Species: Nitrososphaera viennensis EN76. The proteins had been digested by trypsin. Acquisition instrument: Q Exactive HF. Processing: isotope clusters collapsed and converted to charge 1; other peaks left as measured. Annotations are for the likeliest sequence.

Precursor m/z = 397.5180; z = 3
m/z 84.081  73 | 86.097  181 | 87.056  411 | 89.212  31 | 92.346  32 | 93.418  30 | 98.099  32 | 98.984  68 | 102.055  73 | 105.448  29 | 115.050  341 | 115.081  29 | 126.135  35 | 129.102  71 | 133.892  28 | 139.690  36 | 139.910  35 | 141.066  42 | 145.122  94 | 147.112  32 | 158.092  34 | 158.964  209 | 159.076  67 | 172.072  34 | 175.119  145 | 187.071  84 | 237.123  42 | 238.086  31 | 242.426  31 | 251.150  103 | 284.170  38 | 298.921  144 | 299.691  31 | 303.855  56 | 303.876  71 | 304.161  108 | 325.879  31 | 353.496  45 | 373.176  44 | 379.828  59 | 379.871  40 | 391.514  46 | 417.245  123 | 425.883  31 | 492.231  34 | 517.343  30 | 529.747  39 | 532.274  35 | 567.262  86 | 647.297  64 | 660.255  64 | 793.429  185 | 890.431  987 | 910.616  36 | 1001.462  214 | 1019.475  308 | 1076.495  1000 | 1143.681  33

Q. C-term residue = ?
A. Arginine, symbol R.

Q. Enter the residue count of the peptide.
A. 11 residues long.

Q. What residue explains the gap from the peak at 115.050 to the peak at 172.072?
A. The residue matching the gap of 57.022 is glycine (G), residue mass 57.021.

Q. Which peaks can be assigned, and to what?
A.
y1	175.119
y2	304.161
y3	417.245
y4	532.274
y5	647.297
y7	890.431
y8	1019.475
y9	1076.495
y10²⁺	567.262
b2	115.050
b3	172.072
y1-NH3	158.092
y8-H2O	1001.462
y9-H2O²⁺	529.747
a2	87.056
precursor-H2O³⁺	391.514
internal-GE-CO	159.076
internal-GE	187.071
immonium L/I	86.097
immonium E	102.055

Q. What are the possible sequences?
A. GGGESRDDIER (prob. 99%)

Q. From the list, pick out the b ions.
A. b2 and b3.

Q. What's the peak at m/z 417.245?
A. The signal at m/z 417.245 corresponds to y3, namely the last 3 residues (IER), charge 1+.